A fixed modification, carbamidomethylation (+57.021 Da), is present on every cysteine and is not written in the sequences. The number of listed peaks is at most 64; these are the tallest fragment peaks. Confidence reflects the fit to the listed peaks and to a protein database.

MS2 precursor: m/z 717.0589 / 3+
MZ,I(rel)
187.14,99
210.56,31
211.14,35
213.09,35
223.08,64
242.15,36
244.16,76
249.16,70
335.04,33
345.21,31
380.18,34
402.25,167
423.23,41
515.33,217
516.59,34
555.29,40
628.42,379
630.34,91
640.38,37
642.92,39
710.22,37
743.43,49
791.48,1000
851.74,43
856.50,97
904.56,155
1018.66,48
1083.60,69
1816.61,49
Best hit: ETPLVNGGYSNLLYLIQVR [probable]
Mods: none
Error: -1.4 ppm
Backbone bonds with an ion: 5 of 18
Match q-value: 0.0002
Protein: Putative hydroxymethylglutaryl-CoA synthase (hcs, A0A060HLX3)
Protein positions: 208-226
Precursor neutral mass: 2148.155 Da
Order not fixed by the main ion series: E1-L12, Q17-R19
What each peak is: 402.25 -> y3; 515.33 -> y4; 628.42 -> y5; 791.48 -> y6; 904.56 -> y7; 213.09 -> b2-H2O; 423.23 -> b4-H2O; 211.14 -> int. PL; 242.15 -> int. IQ

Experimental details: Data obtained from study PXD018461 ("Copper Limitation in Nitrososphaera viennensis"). Source organism: Nitrososphaera viennensis EN76. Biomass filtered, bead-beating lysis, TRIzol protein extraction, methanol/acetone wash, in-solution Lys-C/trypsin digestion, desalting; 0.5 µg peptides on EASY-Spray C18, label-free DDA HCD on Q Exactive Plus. The sample: strain: EN76; material: cells; treatment: copper limitation (TETA chelator); time: 13 days; extract: TRIzol protein extract. Proteolysis: trypsin. The instrument used was Q Exactive Plus. Fragments with a clear isotope pattern were recalculated as singly charged ions.